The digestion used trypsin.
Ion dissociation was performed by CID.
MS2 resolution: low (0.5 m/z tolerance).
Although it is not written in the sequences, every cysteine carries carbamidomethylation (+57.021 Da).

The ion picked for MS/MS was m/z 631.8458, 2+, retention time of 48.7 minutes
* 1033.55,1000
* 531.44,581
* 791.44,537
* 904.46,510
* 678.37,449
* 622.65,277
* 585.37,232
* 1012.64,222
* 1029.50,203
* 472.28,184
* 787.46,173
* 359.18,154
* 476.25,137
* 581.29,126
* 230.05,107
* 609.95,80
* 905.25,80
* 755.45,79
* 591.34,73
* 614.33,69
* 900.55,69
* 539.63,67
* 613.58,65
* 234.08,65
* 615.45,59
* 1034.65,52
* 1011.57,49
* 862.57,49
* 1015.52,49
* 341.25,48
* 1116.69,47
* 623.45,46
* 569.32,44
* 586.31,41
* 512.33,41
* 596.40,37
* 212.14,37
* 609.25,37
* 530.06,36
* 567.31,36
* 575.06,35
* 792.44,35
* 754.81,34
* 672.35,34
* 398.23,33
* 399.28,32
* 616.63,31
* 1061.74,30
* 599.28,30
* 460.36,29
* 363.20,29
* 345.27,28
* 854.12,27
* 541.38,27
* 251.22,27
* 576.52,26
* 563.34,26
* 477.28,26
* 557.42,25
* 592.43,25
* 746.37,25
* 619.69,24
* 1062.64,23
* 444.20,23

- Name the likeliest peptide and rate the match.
  TKEIISDIESK (confident)

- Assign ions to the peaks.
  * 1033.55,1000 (y9)
* 531.44,581 (n/a)
* 791.44,537 (y7)
* 904.46,510 (y8)
* 678.37,449 (y6)
* 622.65,277 (prec-H2O 2+)
* 585.37,232 (b5)
* 1012.64,222 (b9-NH3)
* 1029.50,203 (b9)
* 472.28,184 (b4)
* 787.46,173 (b7)
* 359.18,154 (b3)
* 476.25,137 (y4)
* 581.29,126 (y10 2+)
* 230.05,107 (b2)
* 609.95,80 (n/a)
* 905.25,80 (n/a)
* 755.45,79 (n/a)
* 591.34,73 (y5)
* 614.33,69 (n/a)
* 900.55,69 (b8)
* 539.63,67 (n/a)
* 613.58,65 (n/a)
* 234.08,65 (y2)
* 615.45,59 (n/a)
* 1034.65,52 (y9 M+1)
* 1011.57,49 (b9-H2O)
* 862.57,49 (n/a)
* 1015.52,49 (y9-H2O)
* 341.25,48 (b3-H2O)
* 1116.69,47 (b10)
* 623.45,46 (n/a)
* 569.32,44 (n/a)
* 586.31,41 (b5 M+1)
* 512.33,41 (n/a)
* 596.40,37 (n/a)
* 212.14,37 (b2-H2O)
* 609.25,37 (n/a)
* 530.06,36 (n/a)
* 567.31,36 (b5-H2O)
* 575.06,35 (n/a)
* 792.44,35 (y7 M+1)
* 754.81,34 (n/a)
* 672.35,34 (b6)
* 398.23,33 (n/a)
* 399.28,32 (n/a)
* 616.63,31 (n/a)
* 1061.74,30 (n/a)
* 599.28,30 (n/a)
* 460.36,29 (n/a)
* 363.20,29 (y3)
* 345.27,28 (y3-H2O)
* 854.12,27 (n/a)
* 541.38,27 (n/a)
* 251.22,27 (n/a)
* 576.52,26 (n/a)
* 563.34,26 (n/a)
* 477.28,26 (y4 M+1)
* 557.42,25 (n/a)
* 592.43,25 (y5 M+1)
* 746.37,25 (n/a)
* 619.69,24 (n/a)
* 1062.64,23 (n/a)
* 444.20,23 (n/a)